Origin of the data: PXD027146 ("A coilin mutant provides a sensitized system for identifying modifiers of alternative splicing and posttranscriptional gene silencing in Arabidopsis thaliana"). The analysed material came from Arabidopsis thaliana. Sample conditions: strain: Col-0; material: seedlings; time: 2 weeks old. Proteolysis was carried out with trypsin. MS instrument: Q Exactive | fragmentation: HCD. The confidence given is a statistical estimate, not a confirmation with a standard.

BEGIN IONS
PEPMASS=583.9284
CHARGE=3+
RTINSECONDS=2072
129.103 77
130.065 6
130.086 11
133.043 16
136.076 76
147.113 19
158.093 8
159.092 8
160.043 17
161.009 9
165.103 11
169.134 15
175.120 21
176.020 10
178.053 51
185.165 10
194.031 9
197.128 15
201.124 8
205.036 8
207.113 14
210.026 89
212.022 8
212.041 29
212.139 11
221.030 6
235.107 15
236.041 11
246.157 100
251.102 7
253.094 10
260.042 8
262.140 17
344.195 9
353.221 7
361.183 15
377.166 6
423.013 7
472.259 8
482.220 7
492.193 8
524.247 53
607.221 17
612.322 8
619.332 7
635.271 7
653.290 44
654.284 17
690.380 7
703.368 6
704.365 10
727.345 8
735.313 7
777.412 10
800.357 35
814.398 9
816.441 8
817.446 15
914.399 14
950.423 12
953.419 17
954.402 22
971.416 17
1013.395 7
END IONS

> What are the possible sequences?
1) M[Oxidation]KPVFC[Carbamidomethyl]GNFEYDAR | confident

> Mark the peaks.
133.04 imm C(cam) | 136.08 imm Y | 158.09 y1-NH3 | 175.12 y1 | 212.14 b2-CH4SO | 246.16 y2 | 344.20 internal PVF | 361.18 y3 | 472.26 b4 | 524.25 y4 | 619.33 b5 | 653.29 y5 | 800.36 y6 | 914.40 y7 | 950.42 b8 | 953.42 y8-H2O | 954.40 y8-NH3 | 971.42 y8

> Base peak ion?
The peak at m/z 246.157 is assigned to y2, which represents the last 2 residues (AR), charge 1+.

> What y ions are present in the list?
y1, y2, y3, y4, y5, y6, y7 and y8.

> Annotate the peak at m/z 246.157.
m/z 246.157 represents y2, namely the last 2 residues (AR), charge 1+.